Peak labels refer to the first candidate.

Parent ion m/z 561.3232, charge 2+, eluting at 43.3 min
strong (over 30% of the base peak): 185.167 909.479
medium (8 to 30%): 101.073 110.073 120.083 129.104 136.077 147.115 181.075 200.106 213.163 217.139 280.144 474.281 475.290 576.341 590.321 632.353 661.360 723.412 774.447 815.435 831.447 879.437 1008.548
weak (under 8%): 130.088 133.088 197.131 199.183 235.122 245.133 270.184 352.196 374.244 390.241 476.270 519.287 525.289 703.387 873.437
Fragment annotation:
147.12  y1 +K
374.24  y3 +NI
475.29  y4 +T
576.34  y5 +T
723.41  y6 +F
909.48  y8 +GE
1008.55  y9 +V
213.16  b2 +IV
270.18  b3 +G
129.10  y1-H2O
130.09  y1-NH3
185.17  a2
120.08  immonium F
Suggested sequence: IVGEFTTNIK
Posterior probability: 99%
Elemental formula: C51H84N12O16
Precursor mass error: +16.9 ppm
Explained intensity: 55%
Bonds covered: 8 of 9
Source protein: tRNA (Adenosine(37)-N6)-threonylcarbamoyltransferase complex dimerization subunit type 1 TsaB (tsaB, A0AAW9K3N9)
Position in protein: 23-32
Organism: Carnobacterium maltaromaticum
Observed mass: 1120.632 Da
Stretches of unproven order: N8-I9

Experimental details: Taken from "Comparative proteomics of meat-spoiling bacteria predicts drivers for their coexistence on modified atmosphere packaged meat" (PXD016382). Conditions of this sample: material: bacterial cells; medium: meat simulation medium; time: exponential growth phase. Digestion: trypsin. Fragmentation was carried out by HCD, with Q Exactive HF-X as the instrument.